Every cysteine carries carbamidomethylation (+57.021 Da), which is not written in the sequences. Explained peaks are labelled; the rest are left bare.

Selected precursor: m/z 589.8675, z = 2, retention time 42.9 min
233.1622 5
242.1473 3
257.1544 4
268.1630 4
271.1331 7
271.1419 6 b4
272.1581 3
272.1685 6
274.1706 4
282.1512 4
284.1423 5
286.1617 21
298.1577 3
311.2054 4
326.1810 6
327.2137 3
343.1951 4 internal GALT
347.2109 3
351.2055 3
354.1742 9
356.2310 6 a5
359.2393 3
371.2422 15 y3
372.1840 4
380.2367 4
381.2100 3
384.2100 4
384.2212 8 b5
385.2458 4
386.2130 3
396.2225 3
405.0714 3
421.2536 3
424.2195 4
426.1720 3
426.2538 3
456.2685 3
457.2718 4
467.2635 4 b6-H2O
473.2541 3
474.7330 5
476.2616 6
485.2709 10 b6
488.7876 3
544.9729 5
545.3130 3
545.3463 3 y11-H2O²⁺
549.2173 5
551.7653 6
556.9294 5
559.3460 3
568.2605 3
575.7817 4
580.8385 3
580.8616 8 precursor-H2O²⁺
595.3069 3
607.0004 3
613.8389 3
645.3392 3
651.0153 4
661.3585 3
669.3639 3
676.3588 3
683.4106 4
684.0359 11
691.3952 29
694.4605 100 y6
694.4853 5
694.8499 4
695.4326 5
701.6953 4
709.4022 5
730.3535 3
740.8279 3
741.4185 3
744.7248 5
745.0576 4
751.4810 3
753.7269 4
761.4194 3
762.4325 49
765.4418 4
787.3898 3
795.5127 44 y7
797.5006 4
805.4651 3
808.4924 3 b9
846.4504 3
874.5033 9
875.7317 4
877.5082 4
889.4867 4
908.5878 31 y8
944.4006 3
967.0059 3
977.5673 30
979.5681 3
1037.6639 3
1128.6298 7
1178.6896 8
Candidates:
  AAGALTPLLPVR (0.90)
PTMs: none
Molecular formula: C54H95N15O14
Theoretical neutral mass: 1177.7183 Da
Precursor error: +1.8 ppm
Explained intensity: 34%
Bond coverage: 4 of 11
Protein: tRNA(Ile)-lysidine synthase (tilS, Q9A3H7)
Protein's organism: Caulobacter vibrioides

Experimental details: In terms of species, the sample is from Caulobacter vibrioides NA1000. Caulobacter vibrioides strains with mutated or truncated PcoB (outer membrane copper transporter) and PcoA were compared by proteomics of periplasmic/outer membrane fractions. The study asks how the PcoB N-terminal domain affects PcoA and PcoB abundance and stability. Sample conditions: strain: NA1000; medium: PYE. Digestion was done with trypsin. Run on timsTOF Pro.